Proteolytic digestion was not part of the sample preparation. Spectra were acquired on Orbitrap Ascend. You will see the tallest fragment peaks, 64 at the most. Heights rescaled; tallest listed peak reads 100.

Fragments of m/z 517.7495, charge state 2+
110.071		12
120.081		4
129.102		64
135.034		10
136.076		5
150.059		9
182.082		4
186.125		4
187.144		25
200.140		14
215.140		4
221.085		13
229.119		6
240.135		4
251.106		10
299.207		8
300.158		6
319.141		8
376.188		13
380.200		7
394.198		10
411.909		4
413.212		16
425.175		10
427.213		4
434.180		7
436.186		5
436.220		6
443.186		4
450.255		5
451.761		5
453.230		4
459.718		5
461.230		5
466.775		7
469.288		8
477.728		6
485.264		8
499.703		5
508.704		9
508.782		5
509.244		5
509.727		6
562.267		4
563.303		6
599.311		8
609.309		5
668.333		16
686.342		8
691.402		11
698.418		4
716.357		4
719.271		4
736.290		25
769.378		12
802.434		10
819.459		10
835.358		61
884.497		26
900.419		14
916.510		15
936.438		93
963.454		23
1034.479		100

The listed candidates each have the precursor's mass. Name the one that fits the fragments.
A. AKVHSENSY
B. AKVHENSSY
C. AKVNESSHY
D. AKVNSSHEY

Selected: C, AKVNESSHY.

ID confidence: 0.99
Peak annotations:
182.082 y1
319.141 y2
736.290 y6
835.358 y7
963.454 y8
200.140 b2
299.207 b3
716.357 b7
427.213 b8++
719.271 y6-NH3
110.071 Imm-H
136.076 Imm-Y